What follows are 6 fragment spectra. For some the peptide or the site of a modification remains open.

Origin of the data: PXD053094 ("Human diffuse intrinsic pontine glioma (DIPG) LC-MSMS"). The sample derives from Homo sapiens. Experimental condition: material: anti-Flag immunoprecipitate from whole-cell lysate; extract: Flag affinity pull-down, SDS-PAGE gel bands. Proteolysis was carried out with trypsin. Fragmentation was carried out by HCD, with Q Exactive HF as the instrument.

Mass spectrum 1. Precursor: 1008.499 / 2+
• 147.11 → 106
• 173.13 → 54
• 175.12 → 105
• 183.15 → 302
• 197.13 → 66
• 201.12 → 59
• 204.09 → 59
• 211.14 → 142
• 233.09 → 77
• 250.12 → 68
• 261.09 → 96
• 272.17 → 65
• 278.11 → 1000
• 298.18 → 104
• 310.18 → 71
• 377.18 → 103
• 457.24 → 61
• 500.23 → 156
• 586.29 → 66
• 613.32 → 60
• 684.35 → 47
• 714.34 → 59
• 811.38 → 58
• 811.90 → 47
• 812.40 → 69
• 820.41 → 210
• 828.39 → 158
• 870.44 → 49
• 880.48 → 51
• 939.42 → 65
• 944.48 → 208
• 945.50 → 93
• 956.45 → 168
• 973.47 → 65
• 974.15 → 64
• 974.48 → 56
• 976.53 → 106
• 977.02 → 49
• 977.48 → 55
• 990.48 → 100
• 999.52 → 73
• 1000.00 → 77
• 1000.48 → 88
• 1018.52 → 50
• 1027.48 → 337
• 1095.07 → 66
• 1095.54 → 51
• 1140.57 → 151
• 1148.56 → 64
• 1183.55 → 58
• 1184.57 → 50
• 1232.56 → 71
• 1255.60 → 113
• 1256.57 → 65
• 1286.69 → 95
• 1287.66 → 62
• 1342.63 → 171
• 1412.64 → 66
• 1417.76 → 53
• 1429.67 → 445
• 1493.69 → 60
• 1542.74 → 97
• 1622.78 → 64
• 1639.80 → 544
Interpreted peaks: 147.11 y1 +K; 310.18 y2 +Y; 457.24 y3 +F; 586.29 y4 +E; 714.34 y5 +Q; 828.39 y6 +N; 956.45 y7 +Q; 1027.48 y8 +A; 1140.57 y9 +I; 1255.60 y10 +D; 1342.63 y11 +S; 1429.67 y12 +S; 1542.74 y13 +I; 1639.80 y14 +P; 820.41 y14^2+; 278.11 b2 +YN; 377.18 b3 +V; 939.42 y7-NH3; 1412.64 y12-NH3; 1622.78 y14-NH3; 811.90 y14-NH3^2+; 261.09 b2-NH3; 250.12 a2; 173.13 int(IS-CO); 183.15 int(PI-CO); 197.13 int(VP); 201.12 int(IS); 211.14 int(PI); 298.18 int(PIS); 500.23 int(PISSD); 613.32 int(PISSDI); 812.40 y14-NH3^2+ 13C
Call: YNVPISSDIAQNQEFYK
P(correct): 0.99
Other possibilities: none
PTMs: none
Share of listed intensity explained: 70%
Source protein: Isoform 7 of Forkhead box protein P1 (FOXP1, Q9H334-7)
Position in protein: 443-459

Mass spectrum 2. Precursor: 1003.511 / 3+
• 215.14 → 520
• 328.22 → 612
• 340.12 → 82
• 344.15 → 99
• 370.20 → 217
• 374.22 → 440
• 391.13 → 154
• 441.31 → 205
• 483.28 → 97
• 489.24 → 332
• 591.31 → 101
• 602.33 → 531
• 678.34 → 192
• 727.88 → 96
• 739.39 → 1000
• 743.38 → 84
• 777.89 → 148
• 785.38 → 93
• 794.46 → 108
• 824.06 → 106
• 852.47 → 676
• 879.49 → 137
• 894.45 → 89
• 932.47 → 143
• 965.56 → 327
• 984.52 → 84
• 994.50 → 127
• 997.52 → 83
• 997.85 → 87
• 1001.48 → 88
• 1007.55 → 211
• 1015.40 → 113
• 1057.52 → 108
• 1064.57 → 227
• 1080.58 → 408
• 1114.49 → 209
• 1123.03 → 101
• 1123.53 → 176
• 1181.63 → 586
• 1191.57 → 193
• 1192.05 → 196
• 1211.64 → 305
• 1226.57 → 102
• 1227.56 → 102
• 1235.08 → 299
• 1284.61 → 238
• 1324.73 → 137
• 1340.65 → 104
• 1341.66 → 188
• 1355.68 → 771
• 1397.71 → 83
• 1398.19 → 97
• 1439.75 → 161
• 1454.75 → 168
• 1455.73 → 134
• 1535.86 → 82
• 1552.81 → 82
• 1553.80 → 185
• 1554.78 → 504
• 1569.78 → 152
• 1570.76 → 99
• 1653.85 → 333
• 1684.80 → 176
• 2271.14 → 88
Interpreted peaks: 374.22 y3 +AQR; 489.24 y4 +D; 602.33 y5 +L; 739.39 y6 +H; 370.20 y6^2+; 852.47 y7 +I; 965.56 y8 +I; 483.28 y8^2+; 1080.58 y9 +D; 1181.63 y10 +T; 591.31 y10^2+; 1355.68 y11 +C[+71.0371]; 678.34 y11^2+; 1454.75 y12 +V; 727.88 y12^2+; 1569.78 y13 +D; 1684.80 y14 +D; 1001.48 y17^2+ +GFL; 1123.03 y19^2+ +DQ; 1191.57 y20^2+ +H; 1235.08 y21^2+ +S; 1284.61 y22^2+ +V; 894.45 y23^3+ +I; 1397.71 y24^2+ +L; 215.14 b2 +TL; 328.22 b3 +L; 441.31 b4 +I; 879.49 b8; 1007.55 b9 +Q; 1064.57 b10 +G; 1211.64 b11 +F; 1324.73 b12 +L; 1439.75 b13 +D; 1554.78 b14 +D; 777.89 b14^2+; 1653.85 b15 +V; 1226.57 y21-NH3^2+; 997.85 prec-NH3^3+; 340.12 int(SHD); 344.15 int(LDD); 391.13 int(C[+71.0371]TD); 1123.53 y19^2+ 13C
Call: TLLIVSHDQGFLDDVC[+71.0371]TDIIHLDAQR
P(correct): 0.99
Other possibilities: none
PTMs: propionamide on C16
Share of listed intensity explained: 82%
Source protein: ATP-binding cassette sub-family F member 1 (ABCF1, Q8NE71)
Position in protein: 500-525

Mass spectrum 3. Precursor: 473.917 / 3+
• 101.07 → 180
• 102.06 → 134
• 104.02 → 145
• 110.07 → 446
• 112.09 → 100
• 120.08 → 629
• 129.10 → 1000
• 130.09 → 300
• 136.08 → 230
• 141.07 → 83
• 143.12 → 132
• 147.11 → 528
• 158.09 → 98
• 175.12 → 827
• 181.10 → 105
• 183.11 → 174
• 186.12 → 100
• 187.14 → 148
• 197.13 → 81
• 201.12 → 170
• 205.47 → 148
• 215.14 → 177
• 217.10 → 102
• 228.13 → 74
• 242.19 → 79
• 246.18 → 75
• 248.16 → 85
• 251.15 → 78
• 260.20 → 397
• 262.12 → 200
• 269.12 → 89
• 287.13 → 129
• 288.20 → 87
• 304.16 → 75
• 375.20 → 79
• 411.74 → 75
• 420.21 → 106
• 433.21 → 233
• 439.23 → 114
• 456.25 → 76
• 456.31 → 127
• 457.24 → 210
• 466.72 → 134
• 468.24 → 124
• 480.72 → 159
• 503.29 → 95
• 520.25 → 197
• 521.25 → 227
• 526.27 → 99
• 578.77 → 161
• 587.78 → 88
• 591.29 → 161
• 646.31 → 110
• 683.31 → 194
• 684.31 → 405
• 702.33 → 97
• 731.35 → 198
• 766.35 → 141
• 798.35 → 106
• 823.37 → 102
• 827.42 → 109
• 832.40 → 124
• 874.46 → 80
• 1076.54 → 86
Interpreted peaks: 175.12 y1 +R; 304.16 y2 +E; 375.20 y3 +A; 503.29 y4 +K; 874.46 y7 +EEL; 1076.54 y9 +AM; 646.31 y11^2+ +SQ; 158.09 y1-NH3; 287.13 y2-NH3; 468.24 prec-NH3^3+; 101.07 immonium Q; 102.06 immonium E; 112.09 immonium R-NH3
Call: KSQAMEELKAER
P(correct): 0.90
Other possibilities: none
PTMs: none
Share of listed intensity explained: 18%
Source protein: RNA polymerase-associated protein RTF1 homolog (RTF1, Q92541)
Position in protein: 278-289

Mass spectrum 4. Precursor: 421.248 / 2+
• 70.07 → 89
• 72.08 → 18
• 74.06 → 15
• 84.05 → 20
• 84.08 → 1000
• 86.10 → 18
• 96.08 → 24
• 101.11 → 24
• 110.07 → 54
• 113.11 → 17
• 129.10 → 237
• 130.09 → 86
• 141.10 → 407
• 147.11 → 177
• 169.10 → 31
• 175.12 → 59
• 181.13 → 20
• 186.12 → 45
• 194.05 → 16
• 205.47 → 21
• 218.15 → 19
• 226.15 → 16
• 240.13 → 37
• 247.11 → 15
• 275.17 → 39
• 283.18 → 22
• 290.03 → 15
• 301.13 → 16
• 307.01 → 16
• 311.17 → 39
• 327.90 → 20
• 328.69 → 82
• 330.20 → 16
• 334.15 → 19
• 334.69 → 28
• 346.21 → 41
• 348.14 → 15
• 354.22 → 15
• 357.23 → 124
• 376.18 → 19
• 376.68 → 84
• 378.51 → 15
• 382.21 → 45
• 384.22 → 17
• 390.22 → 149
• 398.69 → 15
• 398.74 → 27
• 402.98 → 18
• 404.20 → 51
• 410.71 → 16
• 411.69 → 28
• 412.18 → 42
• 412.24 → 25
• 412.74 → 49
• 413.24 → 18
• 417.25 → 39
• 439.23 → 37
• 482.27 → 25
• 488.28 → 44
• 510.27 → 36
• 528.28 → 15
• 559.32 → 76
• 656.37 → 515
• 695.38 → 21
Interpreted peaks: 147.11 y1 +K; 275.17 y2 +Q; 488.28 y4 +VN; 226.15 b2 +KP; 354.22 b3 +Q; 695.38 b6 +VNQ; 129.10 y1-H2O; 130.09 y1-NH3; 101.11 a1; 412.24 prec-H2O^2+; 70.07 immonium P; 72.08 immonium V; 84.05 immonium Q-NH3; 84.08 immonium K-NH3
Call: KPQVNQK
P(correct): 0.75
Other possibilities: KPQLNNK 0.10
Another sequence also explains some of the peaks.

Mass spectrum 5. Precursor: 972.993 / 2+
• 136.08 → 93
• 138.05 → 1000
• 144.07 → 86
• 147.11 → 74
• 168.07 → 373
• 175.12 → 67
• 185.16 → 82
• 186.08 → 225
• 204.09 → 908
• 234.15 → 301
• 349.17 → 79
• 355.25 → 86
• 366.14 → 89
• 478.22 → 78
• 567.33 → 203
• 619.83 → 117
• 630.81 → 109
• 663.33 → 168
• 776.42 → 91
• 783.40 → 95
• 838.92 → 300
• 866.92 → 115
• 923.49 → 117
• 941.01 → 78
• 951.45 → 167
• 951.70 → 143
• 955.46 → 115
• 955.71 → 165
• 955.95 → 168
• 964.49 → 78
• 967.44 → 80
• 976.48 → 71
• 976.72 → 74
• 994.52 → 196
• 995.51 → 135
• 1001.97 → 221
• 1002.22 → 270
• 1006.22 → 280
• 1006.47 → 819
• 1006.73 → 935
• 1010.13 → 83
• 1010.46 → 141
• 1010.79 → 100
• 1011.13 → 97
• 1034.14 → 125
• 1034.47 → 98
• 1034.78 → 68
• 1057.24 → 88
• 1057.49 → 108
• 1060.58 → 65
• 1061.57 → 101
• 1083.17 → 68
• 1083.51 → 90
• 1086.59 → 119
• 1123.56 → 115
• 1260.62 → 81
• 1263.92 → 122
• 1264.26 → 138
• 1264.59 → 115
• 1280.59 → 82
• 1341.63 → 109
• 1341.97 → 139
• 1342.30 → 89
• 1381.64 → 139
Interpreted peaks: 175.12 y1 +R; 1086.59 y9; 866.92 y15^2+; 185.16 a2; 964.49 prec-NH3^2+
Call: LVESDSDINANKEELLR
P(correct): 0.60
Other possibilities: none

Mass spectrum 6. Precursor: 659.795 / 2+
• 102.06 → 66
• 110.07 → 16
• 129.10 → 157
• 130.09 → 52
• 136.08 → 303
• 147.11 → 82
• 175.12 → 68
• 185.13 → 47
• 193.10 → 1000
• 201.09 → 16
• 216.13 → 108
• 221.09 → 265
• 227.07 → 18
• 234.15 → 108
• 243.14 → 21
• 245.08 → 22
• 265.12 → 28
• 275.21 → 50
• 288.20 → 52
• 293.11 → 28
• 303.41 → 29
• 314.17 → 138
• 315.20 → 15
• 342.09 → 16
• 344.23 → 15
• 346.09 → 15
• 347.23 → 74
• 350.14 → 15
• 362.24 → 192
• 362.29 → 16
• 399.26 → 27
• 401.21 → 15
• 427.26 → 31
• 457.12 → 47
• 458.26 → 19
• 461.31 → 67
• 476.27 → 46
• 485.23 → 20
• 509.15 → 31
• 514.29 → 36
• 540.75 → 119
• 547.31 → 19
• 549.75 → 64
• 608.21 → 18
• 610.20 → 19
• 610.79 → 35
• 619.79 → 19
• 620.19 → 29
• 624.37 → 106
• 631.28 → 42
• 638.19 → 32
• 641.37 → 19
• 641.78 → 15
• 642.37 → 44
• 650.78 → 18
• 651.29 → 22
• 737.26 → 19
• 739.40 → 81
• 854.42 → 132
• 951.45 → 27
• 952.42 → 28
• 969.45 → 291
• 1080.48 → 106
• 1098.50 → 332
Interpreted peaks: 147.11 y1 +K; 275.21 y2 +K; 362.24 y3 +S; 461.31 y4 +V; 624.37 y5 +Y; 739.40 y6 +D; 854.42 y7 +D; 969.45 y8 +D; 485.23 y8^2+; 1098.50 y9 +E; 549.75 y9^2+; 631.28 y10^2+ +Y; 221.09 b2 +GY; 350.14 b3 +E; 129.10 y1-H2O; 130.09 y1-NH3; 344.23 y3-H2O; 951.45 y8-H2O; 952.42 y8-NH3; 1080.48 y9-H2O; 540.75 y9-H2O^2+; 193.10 a2; 650.78 prec-H2O^2+; 216.13 int(SK); 227.07 int(ED-H2O); 245.08 int(ED); 265.12 int(YE-CO); 293.11 int(YE); 315.20 int(VSK); 346.09 int(DDD); 509.15 int(DDDY); 102.06 immonium E; 136.08 immonium Y
Call: GYEDDDYVSKK
P(correct): 0.99
Other possibilities: none
PTMs: none
Share of listed intensity explained: 78%
Source protein: Cyclin-H (CCNH, P51946)
Position in protein: 296-306